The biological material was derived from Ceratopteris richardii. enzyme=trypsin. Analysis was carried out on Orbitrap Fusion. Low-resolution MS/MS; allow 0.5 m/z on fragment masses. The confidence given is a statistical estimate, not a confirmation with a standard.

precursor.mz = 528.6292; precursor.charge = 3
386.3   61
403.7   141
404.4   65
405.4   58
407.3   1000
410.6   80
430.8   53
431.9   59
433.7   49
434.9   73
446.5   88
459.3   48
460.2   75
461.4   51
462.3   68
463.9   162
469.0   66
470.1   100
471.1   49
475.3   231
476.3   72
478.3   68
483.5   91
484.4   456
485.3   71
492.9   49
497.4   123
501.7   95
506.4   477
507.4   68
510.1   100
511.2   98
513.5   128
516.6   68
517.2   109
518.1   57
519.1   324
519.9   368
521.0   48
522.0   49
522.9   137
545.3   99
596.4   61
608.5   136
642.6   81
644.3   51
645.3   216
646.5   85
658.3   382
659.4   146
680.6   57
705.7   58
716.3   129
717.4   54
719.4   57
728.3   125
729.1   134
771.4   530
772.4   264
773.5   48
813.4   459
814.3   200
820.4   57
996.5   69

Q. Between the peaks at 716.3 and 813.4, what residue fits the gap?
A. Delta = 97.1; match: proline (P) (residue mass 97.1).

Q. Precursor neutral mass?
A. Multiplying (m/z − 1.00728) by 3 gives a neutral mass of 1582.866 Da.

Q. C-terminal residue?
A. Arginine, i.e. R.

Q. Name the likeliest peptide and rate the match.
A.
  KGDMIILPAGIYHR (prob. 99%)

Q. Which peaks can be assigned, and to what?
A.
- y(3)+, 475.3
- y(5)+, 645.3
- y(6)+, 716.3
- y(7)+, 813.4
- y(7)++, 407.3
- y(8)++, 463.9
- y(11)++, 642.6
- y(13)++, 728.3
- b(5)+, 545.3
- b(6)+, 658.3
- b(7)+, 771.4
- b(7)++, 386.3
- b(9)++, 470.1
- b(10)+, 996.5
- a(5)+, 517.2
- p-H2O+++, 522.9
- y(3)+ iso1, 476.3
- y(5)+ iso1, 646.5
- b(6)+ iso1, 659.4
- y(6)+ iso1, 717.4
- b(7)+ iso1, 772.4
- y(7)+ iso1, 814.3

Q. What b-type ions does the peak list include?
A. b5, b6, b7, b9 and b10.

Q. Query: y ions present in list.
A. y3, y5, y6, y7, y8, y11 and y13.

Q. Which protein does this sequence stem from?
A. Acireductone dioxygenase (KP509_16G065600, A0A8T2T361), residues 140 to 153.

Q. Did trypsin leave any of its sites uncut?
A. Missed sites: 1, after K1.